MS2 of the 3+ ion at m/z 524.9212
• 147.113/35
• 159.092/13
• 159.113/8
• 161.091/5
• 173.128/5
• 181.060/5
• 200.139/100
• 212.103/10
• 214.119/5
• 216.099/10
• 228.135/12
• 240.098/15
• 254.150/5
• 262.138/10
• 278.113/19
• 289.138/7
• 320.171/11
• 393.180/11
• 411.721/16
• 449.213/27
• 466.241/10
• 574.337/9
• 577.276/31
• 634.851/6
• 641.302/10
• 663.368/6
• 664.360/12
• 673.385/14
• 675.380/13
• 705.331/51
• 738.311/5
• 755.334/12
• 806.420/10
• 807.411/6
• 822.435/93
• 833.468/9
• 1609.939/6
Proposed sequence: RYEQQLNTFMN(+0.98)K
Chance of being right: 0.99
Could also be: -
Modifications: deamidation on N11; Monoisotopic mass: 1571.7402 Da; Precursor error: +1.0 ppm; Intensity explained: 33%; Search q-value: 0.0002; Protein: Acetyl-CoA carboxylase (pod-2, H2L0M0); Location: 2148-2159; Taxon: Caenorhabditis elegans
Ion assignments: y1 147.113, y2 262.138, b4++ 289.138, b2 320.171, y3 393.180, b3 449.213, b4 577.276, y5 641.302, b5 705.331, y6-NH3 738.311, y6 755.334

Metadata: Organism(s): Caenorhabditis elegans. Proteins were proteolysed with trypsin. Spectra were acquired on Q Exactive. Peaks come from MaxQuant's processed lists, in which most multiply charged fragments are given as 1+.